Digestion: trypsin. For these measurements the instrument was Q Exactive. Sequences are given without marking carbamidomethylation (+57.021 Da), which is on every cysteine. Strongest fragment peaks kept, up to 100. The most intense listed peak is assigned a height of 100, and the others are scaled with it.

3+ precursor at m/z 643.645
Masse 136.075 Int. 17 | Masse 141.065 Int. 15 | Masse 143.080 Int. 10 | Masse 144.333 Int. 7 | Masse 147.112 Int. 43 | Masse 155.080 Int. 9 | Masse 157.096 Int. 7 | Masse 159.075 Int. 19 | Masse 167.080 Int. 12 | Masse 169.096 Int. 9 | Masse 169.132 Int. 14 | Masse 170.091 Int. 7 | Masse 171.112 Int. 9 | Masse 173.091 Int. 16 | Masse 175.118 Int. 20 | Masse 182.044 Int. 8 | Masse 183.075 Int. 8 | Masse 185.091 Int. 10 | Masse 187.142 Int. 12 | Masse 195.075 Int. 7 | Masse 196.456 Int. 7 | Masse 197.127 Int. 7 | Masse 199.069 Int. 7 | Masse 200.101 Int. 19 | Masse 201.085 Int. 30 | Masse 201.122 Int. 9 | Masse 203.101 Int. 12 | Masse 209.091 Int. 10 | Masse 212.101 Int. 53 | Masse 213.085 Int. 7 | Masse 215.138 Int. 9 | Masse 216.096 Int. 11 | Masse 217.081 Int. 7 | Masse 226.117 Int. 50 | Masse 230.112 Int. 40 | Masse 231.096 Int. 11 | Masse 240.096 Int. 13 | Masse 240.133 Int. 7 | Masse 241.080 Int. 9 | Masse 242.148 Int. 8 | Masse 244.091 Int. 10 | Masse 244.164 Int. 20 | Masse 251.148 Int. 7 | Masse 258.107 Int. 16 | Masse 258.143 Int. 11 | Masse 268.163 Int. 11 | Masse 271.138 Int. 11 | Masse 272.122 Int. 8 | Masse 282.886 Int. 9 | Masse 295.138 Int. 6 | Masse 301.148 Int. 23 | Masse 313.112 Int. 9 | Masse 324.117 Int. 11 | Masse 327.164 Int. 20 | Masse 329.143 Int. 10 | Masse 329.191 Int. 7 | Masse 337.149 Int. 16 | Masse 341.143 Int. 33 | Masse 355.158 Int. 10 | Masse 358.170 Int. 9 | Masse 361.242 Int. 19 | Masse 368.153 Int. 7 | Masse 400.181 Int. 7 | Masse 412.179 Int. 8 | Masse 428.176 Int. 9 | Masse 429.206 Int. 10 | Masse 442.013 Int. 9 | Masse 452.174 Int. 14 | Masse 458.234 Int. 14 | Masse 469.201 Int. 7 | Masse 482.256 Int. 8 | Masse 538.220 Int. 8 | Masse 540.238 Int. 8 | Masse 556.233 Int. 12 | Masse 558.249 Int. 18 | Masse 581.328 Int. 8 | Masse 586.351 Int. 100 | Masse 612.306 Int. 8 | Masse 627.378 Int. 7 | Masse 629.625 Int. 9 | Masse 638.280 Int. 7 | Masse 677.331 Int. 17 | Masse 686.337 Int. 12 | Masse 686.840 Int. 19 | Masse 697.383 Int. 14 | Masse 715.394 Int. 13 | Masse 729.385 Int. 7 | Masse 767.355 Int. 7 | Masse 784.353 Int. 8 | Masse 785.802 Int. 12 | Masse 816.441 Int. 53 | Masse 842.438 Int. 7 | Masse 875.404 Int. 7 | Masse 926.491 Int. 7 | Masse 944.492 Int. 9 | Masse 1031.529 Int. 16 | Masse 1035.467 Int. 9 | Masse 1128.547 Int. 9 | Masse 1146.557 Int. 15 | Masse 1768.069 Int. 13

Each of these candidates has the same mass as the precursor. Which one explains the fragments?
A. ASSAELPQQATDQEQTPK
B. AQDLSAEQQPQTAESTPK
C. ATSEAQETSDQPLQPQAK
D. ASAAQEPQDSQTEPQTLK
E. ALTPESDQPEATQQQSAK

Selected: D, ASAAQEPQDSQTEPQTLK. Looking at matched b and y ions, we get 3 for A, 3 for B, 2 for C, 14 for D and 1 for E.

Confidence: 0.99
Interpreted peaks: 141.07 (b2-H2O) | 147.11 (y1) | 159.08 (b2) | 212.10 (b3-H2O) | 230.11 (b3) | 271.14 (int. AAQ) | 301.15 (b4) | 327.16 (int. PQT) | 329.14 (int. AQE) | 337.15 (int. QEP-H2O) | 341.14 (int. PQD) | 355.16 (int. QEP) | 358.17 (int. SAAQ) | 361.24 (y3) | 400.18 (int. AAQE) | 412.18 (b5-NH3) | 428.18 (int. PQDS) | 429.21 (b5) | 540.24 (b6-H2O) | 556.23 (int. PQDSQ) | 558.25 (b6) | 586.35 (y5) | 677.33 (y12-H2O^2) | 686.34 (y12^2) | 686.84 (y12^2 isotope) | 697.38 (y6-H2O) | 715.39 (y6) | 816.44 (y7) | 926.49 (y8-H2O) | 944.49 (y8) | 1031.53 (y9) | 1128.55 (y10-H2O) | 1146.56 (y10)